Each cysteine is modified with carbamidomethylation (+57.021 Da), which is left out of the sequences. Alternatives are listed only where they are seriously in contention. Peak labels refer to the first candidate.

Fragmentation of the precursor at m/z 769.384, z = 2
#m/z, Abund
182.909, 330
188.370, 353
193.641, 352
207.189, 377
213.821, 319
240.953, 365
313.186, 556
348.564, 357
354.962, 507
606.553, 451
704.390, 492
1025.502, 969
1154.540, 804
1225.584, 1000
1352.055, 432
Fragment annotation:
- 1025.502: y8
- 1154.540: y9 +E
- 1225.584: y10 +A
- 313.186: b3 +LAQ
Interpretation: LAQAESQSEQYKR (very likely)
Theoretical neutral mass: 1536.7532 Da
Matched intensity: 43%
Bond coverage: 3 of 12
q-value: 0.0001
Protein: Uncharacterized protein (CTHT_0063810, G0SEH9)
Organism: Chaetomium thermophilum
Order taken from the database: L1-Q3, S6-R13

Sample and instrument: The specimen is from Thermochaetoides thermophila. Digestion protease: trypsin. Mass spectrometer: Orbitrap Fusion Lumos. Fragmentation method: HCD.